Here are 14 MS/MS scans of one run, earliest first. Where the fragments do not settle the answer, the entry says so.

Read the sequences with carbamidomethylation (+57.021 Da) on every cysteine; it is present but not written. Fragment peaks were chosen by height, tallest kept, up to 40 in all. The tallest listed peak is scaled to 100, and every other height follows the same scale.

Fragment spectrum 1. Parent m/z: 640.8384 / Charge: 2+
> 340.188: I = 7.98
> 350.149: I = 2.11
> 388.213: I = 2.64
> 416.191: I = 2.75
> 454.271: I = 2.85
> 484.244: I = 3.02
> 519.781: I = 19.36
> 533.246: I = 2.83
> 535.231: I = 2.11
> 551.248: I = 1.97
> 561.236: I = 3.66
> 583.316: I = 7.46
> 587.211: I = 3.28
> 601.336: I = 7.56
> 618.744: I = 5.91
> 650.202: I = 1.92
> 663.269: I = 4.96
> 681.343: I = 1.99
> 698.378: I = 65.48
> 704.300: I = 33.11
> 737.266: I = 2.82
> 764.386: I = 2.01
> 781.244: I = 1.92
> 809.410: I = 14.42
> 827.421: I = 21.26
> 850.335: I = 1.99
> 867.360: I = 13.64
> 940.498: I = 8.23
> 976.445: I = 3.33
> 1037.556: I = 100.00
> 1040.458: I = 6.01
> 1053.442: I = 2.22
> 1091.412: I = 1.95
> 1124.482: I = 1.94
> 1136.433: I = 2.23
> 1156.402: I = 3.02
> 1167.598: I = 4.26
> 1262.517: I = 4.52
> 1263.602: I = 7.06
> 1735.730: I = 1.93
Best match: SGVPIEPPQQTK (fairly high)
Modified residues: none; Chemical formula: C56H93N15O19; Calculated monoisotopic mass: 1279.6772 Da; Intensity explained: 59%; Cleavages seen: 5 of 11; From protein: Phosphomevalonate kinase (PDIGIT_LOCUS645, A0A9W4XPA8)
Labelled peaks: 454.271 = b5, 583.316 = b6, 601.336 = y5, 681.343 = y6-NH3, 698.378 = y6, 809.410 = y7-H2O, 827.421 = y7, 940.498 = y8, 1037.556 = y9

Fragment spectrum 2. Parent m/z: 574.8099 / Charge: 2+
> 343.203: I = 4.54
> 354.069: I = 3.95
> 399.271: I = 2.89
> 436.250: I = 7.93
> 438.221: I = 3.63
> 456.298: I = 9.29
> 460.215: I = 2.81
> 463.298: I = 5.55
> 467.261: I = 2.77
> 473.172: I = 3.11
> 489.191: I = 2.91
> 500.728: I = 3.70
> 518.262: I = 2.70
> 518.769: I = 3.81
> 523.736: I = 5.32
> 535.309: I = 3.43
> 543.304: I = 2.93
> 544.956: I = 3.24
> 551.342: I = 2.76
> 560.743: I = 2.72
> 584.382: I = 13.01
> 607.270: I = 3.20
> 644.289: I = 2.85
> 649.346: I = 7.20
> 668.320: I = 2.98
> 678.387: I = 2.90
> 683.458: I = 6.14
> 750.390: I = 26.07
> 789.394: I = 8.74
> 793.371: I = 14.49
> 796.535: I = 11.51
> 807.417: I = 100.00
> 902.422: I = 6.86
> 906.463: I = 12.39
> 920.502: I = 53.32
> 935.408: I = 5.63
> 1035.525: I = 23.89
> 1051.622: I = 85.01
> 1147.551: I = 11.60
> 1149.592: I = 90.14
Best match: LDIGTNVSTTK (high)
Modified residues: none; Chemical formula: C48H85N13O19; Calculated monoisotopic mass: 1147.6085 Da; Intensity explained: 40%; Cleavages seen: 6 of 10; From protein: Protein kinase domain-containing protein (PDIGIT_LOCUS10591, A0A9W4UKR2)
Labelled peaks: 518.262 = y10++, 535.309 = y5, 649.346 = y6, 750.390 = y7, 789.394 = y8-H2O, 807.417 = y8, 920.502 = y9, 1035.525 = y10

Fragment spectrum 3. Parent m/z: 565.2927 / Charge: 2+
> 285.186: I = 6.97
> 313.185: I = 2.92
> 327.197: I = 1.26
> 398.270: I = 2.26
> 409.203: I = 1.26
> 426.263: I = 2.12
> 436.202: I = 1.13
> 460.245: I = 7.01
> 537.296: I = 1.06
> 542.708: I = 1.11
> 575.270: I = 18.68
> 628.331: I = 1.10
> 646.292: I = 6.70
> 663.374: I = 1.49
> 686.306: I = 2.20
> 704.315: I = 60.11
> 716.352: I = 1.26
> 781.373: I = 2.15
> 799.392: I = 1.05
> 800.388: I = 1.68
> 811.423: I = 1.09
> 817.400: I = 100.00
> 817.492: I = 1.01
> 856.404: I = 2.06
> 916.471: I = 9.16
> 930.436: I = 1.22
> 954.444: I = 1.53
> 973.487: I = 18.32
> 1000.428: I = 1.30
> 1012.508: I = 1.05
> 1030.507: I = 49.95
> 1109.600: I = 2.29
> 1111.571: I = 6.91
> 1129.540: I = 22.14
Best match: VGGVLEDEGVR (high)
Modified residues: none; Chemical formula: C47H80N14O18; Calculated monoisotopic mass: 1128.5775 Da; Intensity explained: 83%; Cleavages seen: 9 of 10; From protein: Mmc1 C-terminal domain-containing protein (PDIGIT_LOCUS2692, A0A9W4U593)
Labelled peaks: 313.185 = b4, 398.270 = a5, 409.203 = y7++, 426.263 = b5, 460.245 = y4, 537.296 = b6-H2O, 575.270 = y5, 686.306 = y6-H2O, 704.315 = y6, 781.373 = b8-H2O, 799.392 = b8, 800.388 = y7-NH3, 817.400 = y7, 856.404 = b9, 916.471 = y8, 973.487 = y9, 1012.508 = y10-H2O, 1030.507 = y10

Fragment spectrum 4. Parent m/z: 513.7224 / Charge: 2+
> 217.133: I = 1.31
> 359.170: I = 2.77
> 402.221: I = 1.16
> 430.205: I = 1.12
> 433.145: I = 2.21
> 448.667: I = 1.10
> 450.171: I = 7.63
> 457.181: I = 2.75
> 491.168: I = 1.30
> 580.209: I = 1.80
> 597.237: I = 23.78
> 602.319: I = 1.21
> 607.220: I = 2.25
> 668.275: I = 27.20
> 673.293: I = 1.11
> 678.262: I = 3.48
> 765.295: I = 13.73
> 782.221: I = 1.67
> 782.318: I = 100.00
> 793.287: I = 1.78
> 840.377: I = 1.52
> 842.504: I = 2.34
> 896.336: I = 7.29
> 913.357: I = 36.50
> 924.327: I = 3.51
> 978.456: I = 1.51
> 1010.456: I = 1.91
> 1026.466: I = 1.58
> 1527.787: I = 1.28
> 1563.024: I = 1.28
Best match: LMNAFCDR (high)
Modified residues: only the fixed ones; Chemical formula: C42H67N13O13S2; Calculated monoisotopic mass: 1025.4423 Da; Intensity explained: 89%; Cleavages seen: 5 of 7; From protein: Ubiquitin-like domain-containing protein (PDIGIT_LOCUS1900, A0A9W4U474)
Labelled peaks: 217.133 = a2, 359.170 = b3, 430.205 = b4, 433.145 = y3-NH3, 448.667 = y7-NH3++, 450.171 = y3, 457.181 = y7++, 580.209 = y4-NH3, 597.237 = y4, 668.275 = y5, 765.295 = y6-NH3, 782.318 = y6, 896.336 = y7-NH3, 913.357 = y7

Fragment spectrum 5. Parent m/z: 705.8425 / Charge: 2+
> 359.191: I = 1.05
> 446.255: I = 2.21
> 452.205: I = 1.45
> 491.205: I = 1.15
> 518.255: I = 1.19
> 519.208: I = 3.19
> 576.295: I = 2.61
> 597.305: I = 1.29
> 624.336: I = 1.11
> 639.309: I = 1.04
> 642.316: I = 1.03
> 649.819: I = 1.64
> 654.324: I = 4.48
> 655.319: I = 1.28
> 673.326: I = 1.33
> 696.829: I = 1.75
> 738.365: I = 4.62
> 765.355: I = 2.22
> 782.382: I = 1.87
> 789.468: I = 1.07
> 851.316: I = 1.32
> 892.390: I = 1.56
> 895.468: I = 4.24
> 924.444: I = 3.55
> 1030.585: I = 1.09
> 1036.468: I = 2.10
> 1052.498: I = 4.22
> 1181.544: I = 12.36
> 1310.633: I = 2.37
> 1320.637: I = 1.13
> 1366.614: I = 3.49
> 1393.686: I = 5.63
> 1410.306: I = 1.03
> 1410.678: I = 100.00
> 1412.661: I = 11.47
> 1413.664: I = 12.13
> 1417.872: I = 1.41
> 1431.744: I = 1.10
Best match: TKEQWYEDIAK (fairly high)
Modified residues: none; Chemical formula: C64H95N15O21; Calculated monoisotopic mass: 1409.6827 Da; Intensity explained: 64%; Cleavages seen: 6 of 10; From protein: Protein phosphatase 2C homolog 2 (PDIGIT_LOCUS11395, A0A9W4XNR0)
Labelled peaks: 359.191 = b3, 446.255 = y4, 655.319 = y10++, 673.326 = b5, 696.829 = prec-H2O++, 738.365 = y6, 924.444 = y7, 1052.498 = y8, 1181.544 = y9, 1410.678 = prec

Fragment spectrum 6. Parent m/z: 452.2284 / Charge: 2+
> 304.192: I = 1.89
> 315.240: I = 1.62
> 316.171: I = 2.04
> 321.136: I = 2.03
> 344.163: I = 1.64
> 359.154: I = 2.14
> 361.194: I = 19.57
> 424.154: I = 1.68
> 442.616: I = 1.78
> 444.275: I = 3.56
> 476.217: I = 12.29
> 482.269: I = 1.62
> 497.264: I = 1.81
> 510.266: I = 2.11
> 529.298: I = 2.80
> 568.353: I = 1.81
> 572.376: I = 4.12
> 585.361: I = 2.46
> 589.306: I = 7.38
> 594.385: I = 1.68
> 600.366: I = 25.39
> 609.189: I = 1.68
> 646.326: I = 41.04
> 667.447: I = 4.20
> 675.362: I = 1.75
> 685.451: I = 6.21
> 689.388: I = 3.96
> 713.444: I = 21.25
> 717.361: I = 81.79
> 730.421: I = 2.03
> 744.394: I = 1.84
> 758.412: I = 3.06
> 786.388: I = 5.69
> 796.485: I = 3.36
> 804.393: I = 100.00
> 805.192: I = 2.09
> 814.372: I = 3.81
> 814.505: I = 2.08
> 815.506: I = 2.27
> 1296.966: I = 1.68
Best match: VSAGIDWR (fairly high)
Modified residues: none; Chemical formula: C40H62N12O12; Calculated monoisotopic mass: 902.4610 Da; Intensity explained: 69%; Cleavages seen: 6 of 7; From protein: Peptide transporter PTR2-A (PDIGIT_LOCUS1257, A0A9W4U4Y9)
Labelled peaks: 344.163 = y2-NH3, 361.194 = y2, 476.217 = y3, 589.306 = y4, 646.326 = y5, 717.361 = y6, 786.388 = y7-H2O, 804.393 = y7

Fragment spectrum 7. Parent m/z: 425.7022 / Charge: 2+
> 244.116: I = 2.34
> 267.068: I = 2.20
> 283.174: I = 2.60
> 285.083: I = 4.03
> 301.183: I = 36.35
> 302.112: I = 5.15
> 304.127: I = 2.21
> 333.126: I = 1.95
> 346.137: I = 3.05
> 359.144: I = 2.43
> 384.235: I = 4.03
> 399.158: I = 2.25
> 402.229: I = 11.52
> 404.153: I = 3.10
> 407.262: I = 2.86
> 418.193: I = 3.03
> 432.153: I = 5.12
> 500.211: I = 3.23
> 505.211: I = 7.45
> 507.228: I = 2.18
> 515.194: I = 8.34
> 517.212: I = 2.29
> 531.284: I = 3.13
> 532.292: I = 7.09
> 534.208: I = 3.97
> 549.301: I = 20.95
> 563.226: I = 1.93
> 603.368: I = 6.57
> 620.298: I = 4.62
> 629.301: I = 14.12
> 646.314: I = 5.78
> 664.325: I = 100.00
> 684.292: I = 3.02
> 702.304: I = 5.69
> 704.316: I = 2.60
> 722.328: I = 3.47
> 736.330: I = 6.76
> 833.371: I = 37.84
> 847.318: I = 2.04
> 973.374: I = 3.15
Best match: WDFTPGK (high)
Modified residues: none; Chemical formula: C41H55N9O11; Calculated monoisotopic mass: 849.4021 Da; Intensity explained: 54%; Cleavages seen: 5 of 6; From protein: V-type proton ATPase catalytic subunit A (PDIGIT_LOCUS2931, A0A9W4XRC1)
Labelled peaks: 283.174 = y3-H2O, 301.183 = y3, 302.112 = b2, 402.229 = y4, 531.284 = y5-H2O, 549.301 = y5, 646.314 = y6-H2O, 664.325 = y6, 704.316 = b6

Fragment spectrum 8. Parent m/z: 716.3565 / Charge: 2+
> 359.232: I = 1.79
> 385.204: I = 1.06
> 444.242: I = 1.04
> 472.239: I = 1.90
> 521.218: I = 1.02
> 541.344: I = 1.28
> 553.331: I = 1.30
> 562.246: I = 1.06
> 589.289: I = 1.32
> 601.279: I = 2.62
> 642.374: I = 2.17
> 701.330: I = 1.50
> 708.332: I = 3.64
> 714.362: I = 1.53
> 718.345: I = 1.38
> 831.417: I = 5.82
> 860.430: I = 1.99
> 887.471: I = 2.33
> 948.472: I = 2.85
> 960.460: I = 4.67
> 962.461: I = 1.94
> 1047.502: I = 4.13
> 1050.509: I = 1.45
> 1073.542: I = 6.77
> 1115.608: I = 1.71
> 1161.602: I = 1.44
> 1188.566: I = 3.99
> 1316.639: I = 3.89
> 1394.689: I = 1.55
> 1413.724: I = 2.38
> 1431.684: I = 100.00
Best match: DKDLEIEDDLAR (fairly high)
Modified residues: none; Chemical formula: C59H98N16O25; Calculated monoisotopic mass: 1430.6889 Da; Intensity explained: 76%; Cleavages seen: 6 of 11; From protein: Ras-GAP domain-containing protein (PDIGIT_LOCUS7701, A0A9W4XK75)
Labelled peaks: 444.242 = a4, 472.239 = b4, 589.289 = y5, 601.279 = b5, 714.362 = b6, 831.417 = y7, 960.460 = y8, 1073.542 = y9, 1188.566 = y10, 1431.684 = prec

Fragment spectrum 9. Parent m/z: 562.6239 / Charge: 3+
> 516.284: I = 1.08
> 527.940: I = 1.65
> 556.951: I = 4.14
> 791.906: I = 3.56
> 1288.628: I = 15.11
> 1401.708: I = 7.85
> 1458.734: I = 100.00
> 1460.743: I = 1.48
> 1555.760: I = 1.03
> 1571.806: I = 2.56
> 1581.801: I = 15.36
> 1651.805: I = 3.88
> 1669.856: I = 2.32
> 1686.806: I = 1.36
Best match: NLGIERPNFENLNR (fairly high)
Modified residues: none; Chemical formula: C72H116N24O23; Calculated monoisotopic mass: 1684.8645 Da; Intensity explained: 81%; Cleavages seen: 5 of 13; From protein: Tubulin alpha chain (PDIGIT_LOCUS4199, A0A9W4XSH8)
Labelled peaks: 516.284 = y4, 556.951 = prec-NH3+++, 1288.628 = y10, 1401.708 = y11, 1458.734 = y12, 1571.806 = y13

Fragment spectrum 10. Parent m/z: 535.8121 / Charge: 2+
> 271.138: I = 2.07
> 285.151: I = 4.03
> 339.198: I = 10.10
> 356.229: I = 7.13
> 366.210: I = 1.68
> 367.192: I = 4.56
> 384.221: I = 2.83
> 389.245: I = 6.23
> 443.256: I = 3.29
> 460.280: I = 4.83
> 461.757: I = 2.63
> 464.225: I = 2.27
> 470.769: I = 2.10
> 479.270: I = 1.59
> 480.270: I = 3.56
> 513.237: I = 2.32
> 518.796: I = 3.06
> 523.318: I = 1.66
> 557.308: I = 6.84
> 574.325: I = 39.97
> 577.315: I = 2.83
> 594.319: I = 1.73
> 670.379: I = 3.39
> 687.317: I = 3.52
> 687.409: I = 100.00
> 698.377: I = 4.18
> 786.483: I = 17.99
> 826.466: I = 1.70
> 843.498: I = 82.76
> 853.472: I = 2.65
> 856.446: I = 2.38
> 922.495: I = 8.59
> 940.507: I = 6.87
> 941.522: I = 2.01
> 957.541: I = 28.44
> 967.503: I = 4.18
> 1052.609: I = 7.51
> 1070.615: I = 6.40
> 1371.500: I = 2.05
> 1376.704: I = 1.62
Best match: LNGVLNAITR (high)
Modified residues: none; Chemical formula: C46H83N15O14; Calculated monoisotopic mass: 1069.6244 Da; Intensity explained: 84%; Cleavages seen: 7 of 9; From protein: Mitochondrial import inner membrane translocase subunit TIM23 (PDIGIT_LOCUS10276, A0A9W4ULF1)
Labelled peaks: 271.138 = internal NGV, 285.151 = b3, 356.229 = a4, 366.210 = b4-H2O, 367.192 = b4-NH3, 384.221 = b4, 389.245 = y3, 443.256 = y4-NH3, 460.280 = y4, 470.769 = y9-NH3++, 479.270 = y9++, 480.270 = b5-NH3, 557.308 = y5-NH3, 574.325 = y5, 594.319 = b6-NH3, 670.379 = y6-NH3, 687.409 = y6, 786.483 = y7, 826.466 = y8-NH3, 843.498 = y8, 940.507 = y9-NH3, 957.541 = y9, 1070.615 = prec

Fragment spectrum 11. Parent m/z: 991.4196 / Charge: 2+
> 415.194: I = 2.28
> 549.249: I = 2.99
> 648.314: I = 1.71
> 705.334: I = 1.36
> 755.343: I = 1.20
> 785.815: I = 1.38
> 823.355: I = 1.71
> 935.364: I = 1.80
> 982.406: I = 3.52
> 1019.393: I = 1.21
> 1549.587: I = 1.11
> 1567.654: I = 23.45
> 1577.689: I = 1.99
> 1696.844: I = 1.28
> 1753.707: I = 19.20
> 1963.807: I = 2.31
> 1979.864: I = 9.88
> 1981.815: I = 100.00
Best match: IDWPENDEDYGVSDEAK (fairly high)
Modified residues: none; Chemical formula: C85H120N20O35; Calculated monoisotopic mass: 1980.8225 Da; Intensity explained: 74%; Cleavages seen: 6 of 16; From protein: non-specific serine/threonine protein kinase (PDIGIT_LOCUS5149, A0A9W4UA17)
Labelled peaks: 415.194 = b3, 549.249 = y5, 648.314 = y6, 705.334 = y7, 755.343 = b6, 982.406 = prec-H2O++, 1753.707 = y15, 1981.815 = prec

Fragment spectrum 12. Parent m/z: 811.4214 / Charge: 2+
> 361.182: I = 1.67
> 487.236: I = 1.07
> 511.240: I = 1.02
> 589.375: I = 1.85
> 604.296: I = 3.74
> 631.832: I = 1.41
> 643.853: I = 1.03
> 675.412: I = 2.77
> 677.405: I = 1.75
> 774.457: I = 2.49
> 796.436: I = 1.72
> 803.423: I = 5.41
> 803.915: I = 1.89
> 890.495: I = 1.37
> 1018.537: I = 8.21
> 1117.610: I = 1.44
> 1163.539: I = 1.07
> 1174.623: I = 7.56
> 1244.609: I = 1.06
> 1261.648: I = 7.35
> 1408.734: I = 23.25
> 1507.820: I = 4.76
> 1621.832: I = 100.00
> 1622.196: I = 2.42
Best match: NVFSGVEDVSEALKK (high)
Modified residues: none; Chemical formula: C71H116N18O25; Calculated monoisotopic mass: 1620.8359 Da; Intensity explained: 87%; Cleavages seen: 9 of 14; From protein: Aminopeptidase (PDIGIT_LOCUS3962, A0A9W4U7V8)
Labelled peaks: 361.182 = b3, 487.236 = b5-H2O, 675.412 = y6, 774.457 = y7, 1018.537 = y9, 1117.610 = y10, 1163.539 = b11, 1174.623 = y11, 1261.648 = y12, 1408.734 = y13, 1507.820 = y14, 1621.832 = prec

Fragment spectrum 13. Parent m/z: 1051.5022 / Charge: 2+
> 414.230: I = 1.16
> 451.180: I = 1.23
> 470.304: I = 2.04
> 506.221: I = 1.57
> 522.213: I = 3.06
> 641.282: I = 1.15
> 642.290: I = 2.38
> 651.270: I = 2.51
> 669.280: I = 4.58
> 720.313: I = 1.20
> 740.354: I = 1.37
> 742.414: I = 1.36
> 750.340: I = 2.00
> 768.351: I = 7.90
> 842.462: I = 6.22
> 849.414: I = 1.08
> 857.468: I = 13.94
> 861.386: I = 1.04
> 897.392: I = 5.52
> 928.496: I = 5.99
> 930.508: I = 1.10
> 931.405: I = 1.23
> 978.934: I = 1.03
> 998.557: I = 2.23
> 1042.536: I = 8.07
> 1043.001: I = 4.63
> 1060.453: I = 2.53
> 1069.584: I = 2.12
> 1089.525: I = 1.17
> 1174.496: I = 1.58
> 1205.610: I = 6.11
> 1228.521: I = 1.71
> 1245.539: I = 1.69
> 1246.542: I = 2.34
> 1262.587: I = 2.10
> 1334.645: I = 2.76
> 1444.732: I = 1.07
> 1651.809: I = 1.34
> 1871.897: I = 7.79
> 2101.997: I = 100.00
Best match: TEGYAFVEYNAPSEAIAAAK (fairly high)
Modified residues: none; Chemical formula: C95H140N22O32; Calculated monoisotopic mass: 2101.0004 Da; Intensity explained: 87%; Cleavages seen: 9 of 19; From protein: Eukaryotic translation initiation factor 3 subunit B (PRT1, A0A9W4XS54)
Labelled peaks: 451.180 = b4, 506.221 = internal VEYN, 522.213 = b5, 651.270 = b6-H2O, 669.280 = b6, 740.354 = a7, 742.414 = y8-H2O, 750.340 = b7-H2O, 768.351 = b7, 857.468 = y9, 897.392 = b8, 928.496 = y10, 1042.536 = y11, 1043.001 = prec-NH3++, 1060.453 = b9, 1174.496 = b10, 1205.610 = y12, 1228.521 = b11-NH3, 1245.539 = b11, 1246.542 = b11 13C, 1334.645 = y13, 1651.809 = y16, 1871.897 = y18, 2101.997 = prec

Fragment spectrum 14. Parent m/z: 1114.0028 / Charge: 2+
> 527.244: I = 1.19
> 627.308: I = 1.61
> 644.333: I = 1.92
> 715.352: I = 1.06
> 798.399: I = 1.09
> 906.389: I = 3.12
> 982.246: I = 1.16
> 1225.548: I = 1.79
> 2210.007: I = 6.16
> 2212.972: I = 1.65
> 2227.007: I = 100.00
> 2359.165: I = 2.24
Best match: QSVETVATDAATFAEANGMADK (low)
Labelled peaks: 527.244 = b5-H2O, 627.308 = b6-NH3, 644.333 = b6, 715.352 = b7, 798.399 = b8-H2O, 906.389 = y9, 1225.548 = y12, 2227.007 = prec

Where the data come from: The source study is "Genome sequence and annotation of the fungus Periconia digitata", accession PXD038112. Sample from Periconia digitata. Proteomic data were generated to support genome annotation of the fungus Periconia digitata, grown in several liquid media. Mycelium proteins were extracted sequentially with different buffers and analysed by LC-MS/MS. The sample: strain: Y3 (CNCM I-4278); material: mycelium. enzyme=trypsin. The mass spectrometer used for acquisition was timsTOF Pro.